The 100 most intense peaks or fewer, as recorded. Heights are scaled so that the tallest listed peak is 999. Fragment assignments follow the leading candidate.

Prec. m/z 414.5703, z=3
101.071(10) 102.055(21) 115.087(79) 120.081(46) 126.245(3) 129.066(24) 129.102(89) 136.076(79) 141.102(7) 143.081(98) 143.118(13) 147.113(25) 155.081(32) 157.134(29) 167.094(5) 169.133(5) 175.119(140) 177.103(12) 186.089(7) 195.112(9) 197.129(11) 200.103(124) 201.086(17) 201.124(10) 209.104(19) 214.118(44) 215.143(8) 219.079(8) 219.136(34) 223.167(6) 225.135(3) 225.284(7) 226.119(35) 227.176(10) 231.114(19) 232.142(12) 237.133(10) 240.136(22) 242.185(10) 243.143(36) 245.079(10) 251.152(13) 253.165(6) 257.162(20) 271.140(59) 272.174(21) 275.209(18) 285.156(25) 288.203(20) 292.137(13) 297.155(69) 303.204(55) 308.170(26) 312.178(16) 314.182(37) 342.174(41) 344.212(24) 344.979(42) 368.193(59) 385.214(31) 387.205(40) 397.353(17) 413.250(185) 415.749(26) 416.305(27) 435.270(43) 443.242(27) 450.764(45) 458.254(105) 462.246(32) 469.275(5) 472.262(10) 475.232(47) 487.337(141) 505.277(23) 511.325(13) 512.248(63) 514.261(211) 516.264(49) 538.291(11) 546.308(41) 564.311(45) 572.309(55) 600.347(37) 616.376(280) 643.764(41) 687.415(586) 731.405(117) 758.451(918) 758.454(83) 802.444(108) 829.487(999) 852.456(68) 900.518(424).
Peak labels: y1 175.119 | y4 487.337 | y5 616.376 | y6 687.415 | y6²⁺ 344.212 | y7 758.451 | y8 829.487 | y9 900.518 | y9²⁺ 450.764 | b2 143.081 | b3 200.103 | b4 271.140 | b5 342.174 | a2 115.087 | a4 243.143 | a5 314.182 | internal AG-CO 101.071 | internal AG 129.066 | internal AE 201.086 | internal AAA 214.118 | internal LK 242.185 | internal AAAA 285.156 | imm E 102.055
Proposed peptides:
  AAGAAAAAAEALKR (firm)
Molecular formula: C52H92N18O17; Mass error: +0.2 ppm; Order not fixed by the main ion series: A11-K13

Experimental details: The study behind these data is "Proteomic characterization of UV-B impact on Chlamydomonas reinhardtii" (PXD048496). Biological source: Chlamydomonas reinhardtii. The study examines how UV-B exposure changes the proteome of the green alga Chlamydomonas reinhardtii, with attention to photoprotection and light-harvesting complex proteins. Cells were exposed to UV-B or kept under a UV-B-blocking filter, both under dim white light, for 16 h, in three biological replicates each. Recorded for this sample: material: cells, membrane-enriched pellet; treatment: control (UV-B blocked); time: 16 h; medium: High Salt Medium. Digestion protease: trypsin. Data acquired on Q Exactive HF.